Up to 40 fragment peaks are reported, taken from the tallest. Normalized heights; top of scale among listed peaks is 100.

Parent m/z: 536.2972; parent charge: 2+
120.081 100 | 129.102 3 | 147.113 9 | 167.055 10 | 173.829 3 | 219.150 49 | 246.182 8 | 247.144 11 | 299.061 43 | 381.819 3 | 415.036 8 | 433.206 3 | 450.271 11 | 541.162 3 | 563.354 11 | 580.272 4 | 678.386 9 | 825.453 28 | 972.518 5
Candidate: VFFDLGFVK, 99%
Mods: none | Calculated mass: 1070.5801 Da | Intensity explained: 77% | Backbone bonds with an ion: 7 of 8 | Species: Bacillus subtilis | Observed mass: 1070.580 Da | Order taken from the database: G6-F7
Identified fragments: [(120.08, "immonium F"), (129.10, "y1-H2O"), (147.11, "y1"), (219.15, "a2"), (246.18, "y2"), (247.14, "b2"), (433.21, "int(FDLG)"), (450.27, "y4"), (563.35, "y5"), (678.39, "y6"), (825.45, "y7"), (972.52, "y8")]

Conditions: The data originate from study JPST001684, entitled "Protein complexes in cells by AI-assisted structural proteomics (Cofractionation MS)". Sampled organism(s): Bacillus subtilis subsp. subtilis str. 168. The sample: strain: 168. Proteins were cut into peptides with trypsin. Data acquired on Q Exactive.